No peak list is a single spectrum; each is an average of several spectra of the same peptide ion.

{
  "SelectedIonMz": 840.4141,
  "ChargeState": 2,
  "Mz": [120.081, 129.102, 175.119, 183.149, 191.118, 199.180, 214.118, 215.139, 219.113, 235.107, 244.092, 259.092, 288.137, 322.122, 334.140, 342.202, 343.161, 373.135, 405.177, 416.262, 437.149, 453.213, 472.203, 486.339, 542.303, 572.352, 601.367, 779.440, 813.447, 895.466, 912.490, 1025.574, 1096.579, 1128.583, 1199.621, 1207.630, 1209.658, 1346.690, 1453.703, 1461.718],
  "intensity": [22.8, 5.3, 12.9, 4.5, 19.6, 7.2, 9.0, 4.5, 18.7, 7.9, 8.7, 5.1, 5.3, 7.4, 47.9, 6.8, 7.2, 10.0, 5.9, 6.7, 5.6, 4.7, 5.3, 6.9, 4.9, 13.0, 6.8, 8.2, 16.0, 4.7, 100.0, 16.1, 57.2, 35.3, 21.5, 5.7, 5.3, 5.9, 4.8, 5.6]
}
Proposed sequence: AFDFACLPNEGVGLAR
Estimated probability: 0.99
Modified residues: none
Share of listed intensity explained: 67%
Bonds covered: 9 of 15
Protein match: Phosphoenolpyruvate synthase (ppsA, P23538)
Protein positions: 496-511
Taxon: Escherichia coli
Ion assignments:
mz,ion
912.490,y9
334.140,b3
1128.583,y11
120.081,F immonium
1199.621,y12
191.118,a2
219.113,b2
1025.574,y10
572.352,y6
175.119,y1
214.118,int GVG
244.092,int NE
322.122,int FAC
343.161,int EGVG
416.262,y4
1346.690,y13
1461.718,y14
437.149,int DFAC
288.137,int ACL
895.466,y9-NH3

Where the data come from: Sample species: Escherichia coli. Fragmentation method: HCD.